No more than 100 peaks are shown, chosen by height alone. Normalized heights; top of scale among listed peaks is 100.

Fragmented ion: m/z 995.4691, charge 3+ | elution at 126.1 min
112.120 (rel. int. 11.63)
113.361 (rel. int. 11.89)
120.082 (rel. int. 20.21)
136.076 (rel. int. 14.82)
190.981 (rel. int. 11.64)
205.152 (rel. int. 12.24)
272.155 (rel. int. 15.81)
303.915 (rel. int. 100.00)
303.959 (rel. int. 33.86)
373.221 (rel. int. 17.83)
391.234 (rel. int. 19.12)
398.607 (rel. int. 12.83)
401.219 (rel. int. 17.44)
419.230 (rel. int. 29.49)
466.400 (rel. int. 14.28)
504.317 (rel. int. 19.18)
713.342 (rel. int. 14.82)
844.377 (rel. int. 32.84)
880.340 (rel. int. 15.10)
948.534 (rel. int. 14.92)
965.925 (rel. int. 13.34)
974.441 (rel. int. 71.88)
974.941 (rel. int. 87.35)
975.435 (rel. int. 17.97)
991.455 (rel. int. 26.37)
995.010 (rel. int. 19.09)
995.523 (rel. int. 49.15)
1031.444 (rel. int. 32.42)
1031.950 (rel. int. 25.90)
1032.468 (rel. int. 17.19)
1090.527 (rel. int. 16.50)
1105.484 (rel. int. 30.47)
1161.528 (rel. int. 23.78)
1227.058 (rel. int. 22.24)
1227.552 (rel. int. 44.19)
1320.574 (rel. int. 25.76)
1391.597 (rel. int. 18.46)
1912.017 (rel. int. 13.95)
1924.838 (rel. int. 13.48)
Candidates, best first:
- LGTFIMLFNPW[Dioxidation]LQADDVFMSNHAER (0.85)
Mods: dioxidation on W11; Formula: C135H198N34O39S2; Calculated monoisotopic mass: 2983.3997 Da; Intensity explained: 57%; Stretches of unproven order: L1-T3, L7-F8, P10-Q13, S20-R25
Explained peaks:
120.08 → imm. F
272.16 → b3
391.23 → a4
401.22 → b4-H2O
419.23 → b4
713.34 → y6
844.38 → y7
965.93 → y16-NH3²⁺
974.44 → y16²⁺
974.94 → y16²⁺ iso1
975.44 → y16²⁺ iso2
991.46 → y8
1031.44 → y17²⁺
1031.95 → y17²⁺ iso1
1090.53 → y9
1161.53 → y19²⁺
1227.06 → y20²⁺
1227.55 → y20²⁺ iso1
1320.57 → y11
1391.60 → y12

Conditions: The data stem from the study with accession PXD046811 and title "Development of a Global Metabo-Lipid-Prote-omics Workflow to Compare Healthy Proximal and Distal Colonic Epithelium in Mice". Biological source: Mus musculus. The digest was prepared with trypsin. Which instrument and fragmentation? Q Exactive HF-X and HCD.